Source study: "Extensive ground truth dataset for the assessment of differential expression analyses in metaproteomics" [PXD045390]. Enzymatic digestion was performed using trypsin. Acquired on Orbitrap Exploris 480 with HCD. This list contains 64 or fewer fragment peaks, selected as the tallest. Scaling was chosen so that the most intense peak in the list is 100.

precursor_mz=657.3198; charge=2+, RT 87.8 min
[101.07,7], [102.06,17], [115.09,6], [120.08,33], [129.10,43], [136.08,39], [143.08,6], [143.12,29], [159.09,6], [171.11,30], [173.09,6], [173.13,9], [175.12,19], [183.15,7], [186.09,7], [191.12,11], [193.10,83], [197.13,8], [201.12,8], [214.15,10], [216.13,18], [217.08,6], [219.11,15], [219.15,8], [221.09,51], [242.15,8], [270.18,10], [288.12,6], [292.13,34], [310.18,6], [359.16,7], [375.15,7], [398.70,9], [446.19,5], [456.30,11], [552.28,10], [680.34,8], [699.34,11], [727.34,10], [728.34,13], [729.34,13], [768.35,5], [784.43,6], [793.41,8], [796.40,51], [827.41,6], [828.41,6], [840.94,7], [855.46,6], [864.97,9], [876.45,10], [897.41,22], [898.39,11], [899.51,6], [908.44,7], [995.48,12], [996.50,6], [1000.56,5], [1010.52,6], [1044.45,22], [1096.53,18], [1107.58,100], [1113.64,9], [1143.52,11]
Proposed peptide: AVVFEDIDDYK
Assignment confidence: probable, 90%
Precursor error: +4.8 ppm; Share of listed intensity explained: 24%; Bond coverage: 4 of 10; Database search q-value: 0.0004; Precursor neutral mass: 1312.625 Da; Residues the ladder does not order: A1-V2, F4-E5, D6-D9, Y10-K11
Peak identities: 102.06 immonium E, 120.08 immonium F, 129.10 y1-18, 136.08 immonium Y, 143.12 a2, 171.11 b2, 270.18 b3, 310.18 y2, 768.35 y6, 1044.45 y8, 1143.52 y9
Another precursor seems to contribute: GYAATDASKPLTPFTFER (3+, m/z 658.00): 175.12 y1, 221.09 b2, 292.13 b3, 552.28 y4, 699.34 y5, 796.40 y6, 1010.52 y8, 1107.58 y9